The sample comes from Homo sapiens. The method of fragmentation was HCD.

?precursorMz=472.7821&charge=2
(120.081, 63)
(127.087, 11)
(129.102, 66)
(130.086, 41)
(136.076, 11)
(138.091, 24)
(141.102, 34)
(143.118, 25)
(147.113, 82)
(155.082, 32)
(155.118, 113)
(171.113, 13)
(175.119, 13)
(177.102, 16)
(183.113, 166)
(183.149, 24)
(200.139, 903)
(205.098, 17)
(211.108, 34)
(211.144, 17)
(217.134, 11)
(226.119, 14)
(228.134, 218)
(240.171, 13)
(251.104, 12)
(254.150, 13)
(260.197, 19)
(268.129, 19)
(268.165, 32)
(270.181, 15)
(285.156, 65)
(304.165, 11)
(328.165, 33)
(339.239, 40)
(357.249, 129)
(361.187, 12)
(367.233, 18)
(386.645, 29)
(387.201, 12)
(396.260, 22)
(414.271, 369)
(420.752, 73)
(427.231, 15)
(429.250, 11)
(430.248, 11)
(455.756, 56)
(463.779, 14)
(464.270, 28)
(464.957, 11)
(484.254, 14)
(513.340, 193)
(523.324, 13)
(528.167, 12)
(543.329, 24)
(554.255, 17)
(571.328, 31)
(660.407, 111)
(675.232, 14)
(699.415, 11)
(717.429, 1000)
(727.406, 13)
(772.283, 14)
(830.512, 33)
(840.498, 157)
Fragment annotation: 147.113 -> y1 +K; 260.197 -> y2 +L; 357.249 -> y3 +P; 414.271 -> y4 +G; 513.340 -> y5 +V; 660.407 -> y6 +F; 717.429 -> y7 +G; 830.512 -> y8 +L; 228.134 -> b2 +NL; 285.156 -> b3 +G; 129.102 -> y1-18; 130.086 -> y1-17; 339.239 -> y3-18; 396.260 -> y4-18; 211.108 -> b2-17; 268.129 -> b3-17; 200.139 -> a2; 463.779 -> prec-18^2; 464.270 -> prec-17^2; 127.087 -> int(GP-28); 143.118 -> int(LG-28); 155.082 -> int(GP); 171.113 -> int(LG); 177.102 -> int(GF-28); 183.149 -> int(PL-28); 205.098 -> int(GF); 211.144 -> int(PL); 254.150 -> int(VGP); 268.165 -> int(GPL); 304.165 -> int(GFV); 361.187 -> int(GFVG); 367.233 -> int(VGPL); 120.081 -> imm F
Proposed peptide: NLGFVGPLK 0.99
Modifications: none; Calculated mass: 943.5491 Da; Error: +0.6 ppm; Intensity explained: 79%; From protein: Succinate--CoA ligase [GDP-forming] subunit beta, mitochondrial (SUCLG2, Q96I99); Location: 210-218; Protein's organism: Homo sapiens; Measured neutral mass: 943.550 Da; Order not fixed by the main ion series: none